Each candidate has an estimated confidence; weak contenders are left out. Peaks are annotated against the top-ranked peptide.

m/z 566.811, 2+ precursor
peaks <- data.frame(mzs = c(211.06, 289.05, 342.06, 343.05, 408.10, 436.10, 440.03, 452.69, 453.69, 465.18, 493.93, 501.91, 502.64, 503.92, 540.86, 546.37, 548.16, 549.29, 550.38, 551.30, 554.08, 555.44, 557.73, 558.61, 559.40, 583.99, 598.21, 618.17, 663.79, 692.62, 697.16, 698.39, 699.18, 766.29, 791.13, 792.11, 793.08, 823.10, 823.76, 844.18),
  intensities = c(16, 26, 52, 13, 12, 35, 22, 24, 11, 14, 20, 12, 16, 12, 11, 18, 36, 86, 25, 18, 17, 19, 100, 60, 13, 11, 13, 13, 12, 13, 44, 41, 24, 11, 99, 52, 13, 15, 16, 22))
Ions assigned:
y2 +NR: 289.05
y3 +F: 436.10
y4 +L: 549.29
y6 +NQ: 791.13
y7²⁺ +L: 452.69
b3 +(ac)-SVL: 342.06
b5 +NQ: 583.99
b6 +L: 697.16
b7 +F: 844.18
b2-H2O: 211.06
prec-H2O²⁺: 557.73
y4 iso1: 550.38
y6 iso1: 792.11
Top hit: (ac)-SVLNQLFNR
Probability correct: 99%
Elemental formula: C50H81N15O15
Monoisotopic mass: 1131.6037 Da
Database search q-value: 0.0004
Residues the ladder does not order: S1-V2, N4-Q5, N8-R9

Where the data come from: Proteolysis: trypsin. Fragmentation was done with CID. MS2 resolution: low (0.5 m/z tolerance).